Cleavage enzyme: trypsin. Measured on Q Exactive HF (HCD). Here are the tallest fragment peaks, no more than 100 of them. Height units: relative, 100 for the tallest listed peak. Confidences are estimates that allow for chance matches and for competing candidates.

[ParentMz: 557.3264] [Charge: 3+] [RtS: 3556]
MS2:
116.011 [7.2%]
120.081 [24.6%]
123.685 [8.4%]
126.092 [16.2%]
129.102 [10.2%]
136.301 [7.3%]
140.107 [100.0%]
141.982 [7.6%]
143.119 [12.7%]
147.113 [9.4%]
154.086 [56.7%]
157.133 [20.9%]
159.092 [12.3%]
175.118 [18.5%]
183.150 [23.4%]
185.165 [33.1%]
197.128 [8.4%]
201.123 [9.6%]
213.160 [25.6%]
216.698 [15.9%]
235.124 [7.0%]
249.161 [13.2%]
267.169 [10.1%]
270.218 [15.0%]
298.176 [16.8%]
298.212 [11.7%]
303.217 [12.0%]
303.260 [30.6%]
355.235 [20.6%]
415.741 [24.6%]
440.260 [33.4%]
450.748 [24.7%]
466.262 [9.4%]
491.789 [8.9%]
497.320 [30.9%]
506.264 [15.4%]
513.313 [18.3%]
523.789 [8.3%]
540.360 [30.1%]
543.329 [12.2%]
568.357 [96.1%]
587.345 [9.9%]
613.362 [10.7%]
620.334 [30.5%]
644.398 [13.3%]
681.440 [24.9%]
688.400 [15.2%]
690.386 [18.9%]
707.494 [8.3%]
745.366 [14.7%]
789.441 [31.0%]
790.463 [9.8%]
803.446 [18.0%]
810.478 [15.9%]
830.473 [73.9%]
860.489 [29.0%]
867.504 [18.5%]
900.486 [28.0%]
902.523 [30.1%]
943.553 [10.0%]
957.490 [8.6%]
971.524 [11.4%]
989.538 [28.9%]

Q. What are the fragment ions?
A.
120.081  b2-NH3++
129.102  y1-H2O
147.113  y1
249.161  b4++
355.235  int(GLK(prop))
497.320  b4
506.264  y4
540.360  a5
568.357  b5
681.440  b6
690.386  y5
810.478  b7
860.489  y7
867.504  b8
971.524  y8-H2O
989.538  y8

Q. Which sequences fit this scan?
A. RVLQALEGLK(prop)MVEK (prob. 0.90)

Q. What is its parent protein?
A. Small ribosomal subunit protein eS19 (RPS19, P39019), residues 102 to 115.

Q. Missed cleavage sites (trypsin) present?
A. Missed sites: 1, after R1.

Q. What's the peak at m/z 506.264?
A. m/z 506.264 is identified as y4, representing the last 4 residues (MVEK), charge 1+.

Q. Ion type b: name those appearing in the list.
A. b4, b5, b6, b7 and b8.